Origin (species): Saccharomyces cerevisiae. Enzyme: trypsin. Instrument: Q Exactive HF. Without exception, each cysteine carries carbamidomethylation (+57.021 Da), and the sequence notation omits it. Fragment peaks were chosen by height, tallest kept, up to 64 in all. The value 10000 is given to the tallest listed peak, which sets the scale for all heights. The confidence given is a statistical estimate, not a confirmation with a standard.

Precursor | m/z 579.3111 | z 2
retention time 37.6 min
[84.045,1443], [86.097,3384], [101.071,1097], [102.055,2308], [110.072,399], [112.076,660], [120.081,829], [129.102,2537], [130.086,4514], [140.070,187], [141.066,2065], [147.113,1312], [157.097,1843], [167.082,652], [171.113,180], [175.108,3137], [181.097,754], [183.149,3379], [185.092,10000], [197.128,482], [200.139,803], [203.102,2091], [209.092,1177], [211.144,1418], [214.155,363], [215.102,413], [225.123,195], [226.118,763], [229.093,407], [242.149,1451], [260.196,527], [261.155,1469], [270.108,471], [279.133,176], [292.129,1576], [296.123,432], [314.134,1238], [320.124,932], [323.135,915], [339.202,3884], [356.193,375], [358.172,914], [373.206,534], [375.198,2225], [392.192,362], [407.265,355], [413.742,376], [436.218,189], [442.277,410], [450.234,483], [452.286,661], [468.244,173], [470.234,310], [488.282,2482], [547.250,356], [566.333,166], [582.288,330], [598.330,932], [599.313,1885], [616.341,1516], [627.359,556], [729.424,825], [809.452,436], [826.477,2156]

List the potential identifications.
{"TTEPIQLNNK": 0.99}

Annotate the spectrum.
{"immonium E-H2O": 84.045, "immonium L/I": 86.097, "immonium Q": 101.071, "immonium E": 102.055, "y1-H2O": 129.102, "y1-NH3": 130.086, "y1": 147.113, "a2": 175.108, "PI-CO internal": 183.149, "b2-H2O": 185.092, "b2": 203.102, "PI internal": 211.144, "IQ-CO internal": 214.155, "NN internal": 229.093, "IQ internal": 242.149, "y2": 261.155, "b3-H2O": 314.134, "PIQ internal": 339.202, "QLN internal": 356.193, "y3-NH3": 358.172, "y3": 375.198, "y7++": 413.742, "PIQL internal": 452.286, "EPIQ internal": 468.244, "QLNN internal": 470.234, "y4": 488.282, "PIQLN internal": 566.333, "y5-NH3": 599.313, "y5": 616.341, "y6": 729.424, "y7-NH3": 809.452, "y7": 826.477}

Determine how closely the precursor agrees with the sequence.
The deviation from the calculated m/z of 579.3117 is -1.0 ppm.

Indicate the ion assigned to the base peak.
It is b2-H2O at m/z 185.092: the first 2 residues (TT), charge 1+ after loss of water.

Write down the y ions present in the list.
y1, y2, y3, y4, y5, y6 and y7.

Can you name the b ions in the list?
b2.